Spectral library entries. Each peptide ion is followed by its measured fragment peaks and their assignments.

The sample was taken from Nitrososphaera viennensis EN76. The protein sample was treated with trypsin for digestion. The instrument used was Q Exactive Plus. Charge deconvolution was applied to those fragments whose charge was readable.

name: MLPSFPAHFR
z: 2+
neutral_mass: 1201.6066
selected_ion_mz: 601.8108
mz: [86.097, 104.053, 120.081, 129.102, 157.097, 167.082, 172.116, 175.119, 185.092, 217.137, 245.131, 314.146, 322.187, 332.159, 431.220, 459.246, 530.281, 627.336, 774.404, 861.436, 871.413, 958.488]
abundance: [92, 145, 202, 50, 81, 143, 166, 55, 256, 734, 148, 169, 25, 101, 12, 25, 41, 786, 280, 300, 16, 1000]
ion: ["L/I immonium", "M immonium", "F immonium", null, "int(PS-CO)", "int(PS-H2O)", null, "y1", "int(PS)", "a2", "b2", null, "y2", "int(PSF)", "y7++", "y3", "y4", "y5", "y6", "y7", null, "y8"]
Assignment confidence: very high, 99%

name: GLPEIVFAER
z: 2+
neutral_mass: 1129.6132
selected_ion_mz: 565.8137
mz: [84.081, 86.097, 97.416, 104.054, 120.081, 125.679, 129.103, 143.118, 175.119, 193.662, 199.108, 227.102, 340.186, 370.348, 375.199, 480.763, 522.267, 621.332, 734.424, 863.461, 953.453, 960.513, 961.742]
abundance: [145, 902, 47, 95, 126, 62, 102, 632, 197, 61, 568, 1000, 231, 66, 122, 191, 418, 661, 629, 373, 116, 127, 77]
ion: [null, "L/I immonium", null, null, "F immonium", null, null, "a2", "y1", null, "int(PE-CO)", "int(PE)", "int(LPE)", null, "y3", "y8++", "y4", "y5", "y6", "y7", null, "y8", null]
Assignment confidence: very high, 99%

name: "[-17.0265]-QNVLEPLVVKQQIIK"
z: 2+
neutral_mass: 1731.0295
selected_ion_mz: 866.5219
mz: [120.081, 129.102, 130.086, 147.113, 169.097, 175.118, 183.149, 201.087, 211.145, 223.353, 226.082, 243.134, 260.198, 272.172, 284.122, 297.156, 310.212, 325.151, 342.204, 393.212, 409.282, 410.239, 438.235, 537.375, 567.275, 629.398, 638.901, 640.838, 757.493, 793.494, 856.561, 906.578, 955.624, 1019.661, 1037.509, 1068.709, 1165.765, 1194.596, 1294.820, 1295.803, 1358.125, 1359.744, 1732.040]
abundance: [57, 93, 50, 121, 21, 16, 40, 13, 59, 24, 14, 186, 80, 256, 21, 200, 53, 621, 16, 18, 17, 176, 379, 17, 107, 51, 39, 14, 92, 55, 143, 113, 85, 66, 46, 19, 1000, 12, 75, 19, 12, 10, 279]
ion: [null, "y1-H2O", "y1-NH3", "y1", null, null, "int(PL-CO)", null, "int(PL)", null, "b2", "int(LE)", "y2", null, null, "a3", "int(PLV)", "b3", "int(VLE)", null, "int(PLVV)", "a4", "b4", "int(PLVVK)", "b5", "y5", "y11-H2O++", null, "y6", null, "y7", null, "y8", null, null, "y9", "y10", null, "y11", null, null, null, "prec"]
Assignment confidence: very high, 99%

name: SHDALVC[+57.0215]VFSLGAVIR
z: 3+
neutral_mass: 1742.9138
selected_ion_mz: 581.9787
mz: [120.081, 129.102, 133.043, 133.060, 167.952, 171.846, 173.127, 175.119, 182.479, 207.113, 232.111, 340.120, 382.292, 411.162, 458.307, 515.330, 524.248, 584.258, 587.622, 587.975, 623.317, 628.411, 692.334, 715.446, 773.378, 783.345, 862.515, 882.417, 961.583, 962.561, 1098.510]
abundance: [620, 60, 284, 27, 27, 29, 37, 48, 31, 37, 69, 35, 31, 108, 69, 1000, 308, 37, 42, 35, 420, 323, 195, 823, 36, 289, 540, 82, 74, 37, 40]
ion: ["F immonium", null, "C(cam) immonium", null, null, null, null, "y1", null, null, null, null, null, "b4", "y4", "y5", "b5", null, null, null, "b6", "y6", null, "y7", null, "b7", "y8", "b8", "y9", null, "b10-H2O"]
Assignment confidence: very high, 99%